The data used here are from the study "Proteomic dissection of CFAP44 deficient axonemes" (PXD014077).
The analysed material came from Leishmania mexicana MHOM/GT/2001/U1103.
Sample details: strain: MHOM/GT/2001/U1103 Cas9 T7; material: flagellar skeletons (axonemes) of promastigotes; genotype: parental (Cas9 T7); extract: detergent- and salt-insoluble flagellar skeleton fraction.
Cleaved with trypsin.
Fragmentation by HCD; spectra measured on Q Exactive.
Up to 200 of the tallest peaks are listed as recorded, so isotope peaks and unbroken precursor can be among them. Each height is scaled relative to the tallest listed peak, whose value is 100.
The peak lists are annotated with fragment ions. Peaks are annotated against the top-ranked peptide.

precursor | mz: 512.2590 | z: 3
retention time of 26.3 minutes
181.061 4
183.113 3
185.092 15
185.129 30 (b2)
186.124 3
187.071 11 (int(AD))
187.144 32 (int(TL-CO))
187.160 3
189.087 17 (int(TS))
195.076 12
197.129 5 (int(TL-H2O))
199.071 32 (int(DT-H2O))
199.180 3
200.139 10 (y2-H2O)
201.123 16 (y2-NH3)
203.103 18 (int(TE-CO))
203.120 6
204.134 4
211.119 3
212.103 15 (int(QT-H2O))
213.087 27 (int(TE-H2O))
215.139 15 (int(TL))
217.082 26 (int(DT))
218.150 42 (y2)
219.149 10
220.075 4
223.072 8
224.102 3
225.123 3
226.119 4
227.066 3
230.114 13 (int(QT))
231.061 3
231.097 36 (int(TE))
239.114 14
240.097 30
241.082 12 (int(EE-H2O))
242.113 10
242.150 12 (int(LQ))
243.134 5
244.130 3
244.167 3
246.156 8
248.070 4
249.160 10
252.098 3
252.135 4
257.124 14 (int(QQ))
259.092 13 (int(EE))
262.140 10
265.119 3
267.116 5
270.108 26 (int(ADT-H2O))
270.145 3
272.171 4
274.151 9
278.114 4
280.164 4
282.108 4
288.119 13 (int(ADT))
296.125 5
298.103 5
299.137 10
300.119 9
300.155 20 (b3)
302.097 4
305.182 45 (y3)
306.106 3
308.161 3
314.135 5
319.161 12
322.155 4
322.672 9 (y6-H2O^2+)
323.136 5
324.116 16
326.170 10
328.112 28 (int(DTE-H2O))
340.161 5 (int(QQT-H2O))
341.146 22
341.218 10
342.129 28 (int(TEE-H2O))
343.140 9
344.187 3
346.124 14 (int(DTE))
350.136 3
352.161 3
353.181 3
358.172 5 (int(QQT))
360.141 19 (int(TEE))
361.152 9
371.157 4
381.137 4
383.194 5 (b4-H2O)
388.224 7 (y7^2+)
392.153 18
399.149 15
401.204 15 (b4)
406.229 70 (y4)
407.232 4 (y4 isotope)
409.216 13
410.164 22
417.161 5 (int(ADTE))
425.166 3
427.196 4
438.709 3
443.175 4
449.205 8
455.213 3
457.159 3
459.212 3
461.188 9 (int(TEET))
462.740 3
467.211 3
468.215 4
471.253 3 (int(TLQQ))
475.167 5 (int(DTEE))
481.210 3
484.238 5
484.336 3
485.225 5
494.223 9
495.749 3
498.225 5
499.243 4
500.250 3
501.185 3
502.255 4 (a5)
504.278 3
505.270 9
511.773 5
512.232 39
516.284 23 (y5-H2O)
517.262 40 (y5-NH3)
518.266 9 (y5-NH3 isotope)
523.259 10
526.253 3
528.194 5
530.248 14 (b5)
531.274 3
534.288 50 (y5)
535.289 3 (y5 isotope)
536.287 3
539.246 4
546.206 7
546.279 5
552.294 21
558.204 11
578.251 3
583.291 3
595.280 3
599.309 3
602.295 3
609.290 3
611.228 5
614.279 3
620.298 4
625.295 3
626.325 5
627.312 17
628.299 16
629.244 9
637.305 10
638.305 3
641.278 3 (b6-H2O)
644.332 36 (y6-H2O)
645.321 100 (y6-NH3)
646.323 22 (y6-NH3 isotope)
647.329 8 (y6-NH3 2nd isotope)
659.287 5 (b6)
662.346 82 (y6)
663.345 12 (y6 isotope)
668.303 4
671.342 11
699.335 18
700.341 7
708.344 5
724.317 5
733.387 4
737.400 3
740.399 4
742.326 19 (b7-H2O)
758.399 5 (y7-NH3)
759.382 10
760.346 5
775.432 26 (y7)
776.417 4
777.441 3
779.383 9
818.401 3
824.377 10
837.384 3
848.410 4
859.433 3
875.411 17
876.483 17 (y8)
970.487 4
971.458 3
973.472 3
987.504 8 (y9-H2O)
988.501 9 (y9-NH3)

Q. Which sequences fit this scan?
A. LADTEETLQQTSAK 0.99

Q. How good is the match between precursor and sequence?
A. Since the calculated m/z is 512.2580, the error works out to +1.9 ppm.